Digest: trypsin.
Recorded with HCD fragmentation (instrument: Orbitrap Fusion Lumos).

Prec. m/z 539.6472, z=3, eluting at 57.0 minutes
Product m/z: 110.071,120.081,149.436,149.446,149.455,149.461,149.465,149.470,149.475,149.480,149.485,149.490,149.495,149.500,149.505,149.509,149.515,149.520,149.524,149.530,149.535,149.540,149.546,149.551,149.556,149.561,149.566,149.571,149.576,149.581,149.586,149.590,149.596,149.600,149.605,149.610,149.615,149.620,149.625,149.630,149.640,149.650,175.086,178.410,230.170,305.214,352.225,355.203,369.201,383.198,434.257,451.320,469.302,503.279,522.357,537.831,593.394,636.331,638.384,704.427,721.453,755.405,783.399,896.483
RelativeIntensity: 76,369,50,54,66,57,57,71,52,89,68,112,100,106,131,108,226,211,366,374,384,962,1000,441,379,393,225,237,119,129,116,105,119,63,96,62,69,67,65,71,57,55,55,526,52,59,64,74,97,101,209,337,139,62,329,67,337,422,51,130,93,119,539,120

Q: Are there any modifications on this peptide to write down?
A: Yes, the following: a TMTpro tag on the N-terminus, oxidation on W2 and a TMTpro tag on K8.

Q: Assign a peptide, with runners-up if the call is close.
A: [TMTpro]-EW[Oxidation]FLQAAK[TMTpro]
Certainty: fairly high

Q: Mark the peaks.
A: immonium F at 120.081; intact tag at 305.214; b1 at 434.257; y1 at 451.320; y2 at 522.357; y3 at 593.394; b2 at 636.331; y4-NH3 at 704.427; y4 at 721.453; a3 at 755.405; b3 at 783.399; b4 at 896.483

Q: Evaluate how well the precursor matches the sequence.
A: m/z (calc) = 539.6479; error = -1.3 ppm.